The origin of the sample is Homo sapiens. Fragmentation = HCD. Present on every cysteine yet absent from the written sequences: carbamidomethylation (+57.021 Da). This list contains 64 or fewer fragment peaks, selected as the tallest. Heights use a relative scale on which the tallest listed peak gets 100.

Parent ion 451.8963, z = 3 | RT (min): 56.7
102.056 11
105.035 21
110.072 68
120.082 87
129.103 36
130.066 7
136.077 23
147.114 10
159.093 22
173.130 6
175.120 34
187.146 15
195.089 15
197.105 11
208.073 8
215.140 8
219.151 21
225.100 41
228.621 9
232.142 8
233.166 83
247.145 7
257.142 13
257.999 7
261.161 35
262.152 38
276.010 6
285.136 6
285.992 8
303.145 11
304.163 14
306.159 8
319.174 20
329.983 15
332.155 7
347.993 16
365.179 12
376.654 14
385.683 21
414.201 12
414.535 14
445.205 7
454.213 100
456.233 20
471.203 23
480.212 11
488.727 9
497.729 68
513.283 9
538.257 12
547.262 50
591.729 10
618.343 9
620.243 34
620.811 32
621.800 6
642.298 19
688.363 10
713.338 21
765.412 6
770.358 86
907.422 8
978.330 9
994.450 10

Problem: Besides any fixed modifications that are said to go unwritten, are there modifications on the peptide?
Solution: No, none.

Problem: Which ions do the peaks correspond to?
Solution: 175.120 = y1 +R | 232.142 = y2 +G | 319.174 = y3 +S | 456.233 = y4 +H | 228.621 = y4²⁺ | 642.298 = y6 +GE | 713.338 = y7 +A | 770.358 = y8 +G | 385.683 = y8²⁺ | 907.422 = y9 +H | 454.213 = y9²⁺ | 994.450 = y10 +S | 497.729 = y10²⁺ | 332.155 = y10³⁺ | 547.262 = y11²⁺ +V | 365.179 = y11³⁺ | 414.201 = y12³⁺ +F | 261.161 = b2 +IF | 445.205 = y9-H2O²⁺ | 488.727 = y10-H2O²⁺ | 538.257 = y11-H2O²⁺ | 233.166 = a2 | 195.089 = internal HG | 197.105 = internal SH-CO | 219.151 = internal FV-CO | 225.100 = internal SH | 247.145 = internal FV | 102.056 = imm E | 110.072 = imm H | 120.082 = imm F | 414.535 = y12³⁺ iso1

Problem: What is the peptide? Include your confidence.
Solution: IFVSHGAGEHSGR
How sure: confident